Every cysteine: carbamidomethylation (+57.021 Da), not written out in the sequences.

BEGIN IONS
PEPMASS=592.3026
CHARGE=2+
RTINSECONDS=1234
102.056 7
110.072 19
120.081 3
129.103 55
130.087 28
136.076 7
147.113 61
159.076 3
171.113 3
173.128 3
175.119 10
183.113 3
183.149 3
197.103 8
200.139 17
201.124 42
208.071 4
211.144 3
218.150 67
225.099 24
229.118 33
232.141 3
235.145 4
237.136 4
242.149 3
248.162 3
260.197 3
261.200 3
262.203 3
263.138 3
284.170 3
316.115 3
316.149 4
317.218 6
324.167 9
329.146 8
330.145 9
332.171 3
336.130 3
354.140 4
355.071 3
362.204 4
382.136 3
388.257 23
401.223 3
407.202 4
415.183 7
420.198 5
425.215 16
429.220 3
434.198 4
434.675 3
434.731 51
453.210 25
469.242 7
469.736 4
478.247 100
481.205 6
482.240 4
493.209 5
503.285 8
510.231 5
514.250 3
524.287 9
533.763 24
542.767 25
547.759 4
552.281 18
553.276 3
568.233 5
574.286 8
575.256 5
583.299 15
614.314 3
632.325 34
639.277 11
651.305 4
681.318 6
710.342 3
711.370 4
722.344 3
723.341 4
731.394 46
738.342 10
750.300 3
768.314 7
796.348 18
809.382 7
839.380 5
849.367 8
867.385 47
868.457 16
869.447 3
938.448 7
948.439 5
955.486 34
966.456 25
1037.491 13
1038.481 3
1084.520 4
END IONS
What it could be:
  VESHVEDAVAK (0.99)
PTMs: none
Molecular formula: C50H82N14O19
Monoisotopic mass: 1182.5881 Da
Mass error: +2.2 ppm
Share of listed intensity explained: 82%
Bond coverage: 10 of 10
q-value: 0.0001
Precursor neutral mass: 1182.591 Da
Order taken from the database: none
Interpreted peaks:
- 102.056: Imm-E
- 110.072: Imm-H
- 129.103: y1-H2O
- 130.087: y1-NH3
- 147.113: y1
- 171.113: internal AV
- 197.103: internal SH-CO
- 200.139: y2-H2O
- 201.124: a2
- 218.150: y2
- 225.099: internal SH
- 229.118: b2
- 237.136: internal HV
- 242.149: internal AVA
- 316.115: internal EDA
- 316.149: b3
- 317.218: y3
- 324.167: internal SHV
- 336.130: internal ESH-H2O
- 354.140: internal ESH
- 388.257: y4
- 415.183: internal VEDA
- 425.215: a4
- 434.198: b8++
- 434.731: y8++
- 453.210: b4
- 469.242: y9-H2O++
- 469.736: y9-NH3++
- 478.247: y9++
- 481.205: internal HVED
- 503.285: y5
- 524.287: a5
- 533.763: y10-H2O++
- 542.767: y10++
- 552.281: b5
- 583.299: precursor-H2O++
- 614.314: y6-H2O
- 632.325: y6
- 681.318: b6
- 731.394: y7
- 796.348: b7
- 849.367: b8-H2O
- 867.385: b8
- 868.457: y8
- 948.439: b9-H2O
- 955.486: y9
- 966.456: b9
- 1037.491: b10
- 1084.520: y10

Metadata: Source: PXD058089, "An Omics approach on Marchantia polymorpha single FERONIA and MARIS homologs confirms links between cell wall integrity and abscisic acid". Source organism: Marchantia polymorpha. Recorded for this sample: run type: fraction series; material: thallus with rhizoids; pooled conditions: Tak-1, Tak-2, Mpfer-1, Mpmri-1; extract: strong cation exchange fractionation; fraction: SCX fraction 5. Protease: trypsin. Spectra were recorded on Q Exactive Plus using HCD fragmentation.